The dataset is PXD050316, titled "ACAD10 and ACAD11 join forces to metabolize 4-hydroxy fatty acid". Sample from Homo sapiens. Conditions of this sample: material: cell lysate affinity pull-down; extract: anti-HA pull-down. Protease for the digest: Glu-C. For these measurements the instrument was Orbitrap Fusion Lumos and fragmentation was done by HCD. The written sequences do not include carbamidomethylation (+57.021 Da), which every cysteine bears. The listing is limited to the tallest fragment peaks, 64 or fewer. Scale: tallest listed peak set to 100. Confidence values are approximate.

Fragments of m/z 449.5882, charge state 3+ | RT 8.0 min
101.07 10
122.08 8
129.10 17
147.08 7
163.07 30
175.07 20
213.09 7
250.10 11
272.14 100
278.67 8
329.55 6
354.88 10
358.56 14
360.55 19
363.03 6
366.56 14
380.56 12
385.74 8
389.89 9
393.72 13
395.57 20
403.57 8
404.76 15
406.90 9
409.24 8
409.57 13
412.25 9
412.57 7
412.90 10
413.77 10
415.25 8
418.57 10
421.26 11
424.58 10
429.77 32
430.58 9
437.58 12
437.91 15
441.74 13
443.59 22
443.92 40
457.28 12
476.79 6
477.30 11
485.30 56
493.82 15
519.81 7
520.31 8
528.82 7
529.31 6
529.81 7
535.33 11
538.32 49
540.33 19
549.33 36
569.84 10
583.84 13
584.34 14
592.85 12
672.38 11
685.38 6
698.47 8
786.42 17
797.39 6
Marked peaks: 272.14 = b2, 485.30 = b8(2+), 538.32 = y10(2+), 443.92 = parent-17(3+), 549.33 = b9(2+), 163.07 = y2, 443.59 = parent-18(3+), 175.07 = int. SS, 540.33 = b9-18(2+), 584.34 = b10-18(2+) 13C, 583.84 = b10-18(2+), 592.85 = b10(2+), 421.26 = b7(2+), 250.10 = y3, 101.07 = imm Q, 412.25 = b7-18(2+), 278.67 = b4(2+), 529.81 = y10-17(2+), 147.08 = int. SS-28, 476.79 = b8-17(2+), 529.31 = y10-18(2+)
Candidate sequences:
1) RDKRLATKQSSG (prob. 0.99)
Monoisotopic mass: 1345.7426 Da; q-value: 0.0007; Protein: Small ribosomal subunit protein eS4, Y isoform 1 (RPS4Y1, P22090)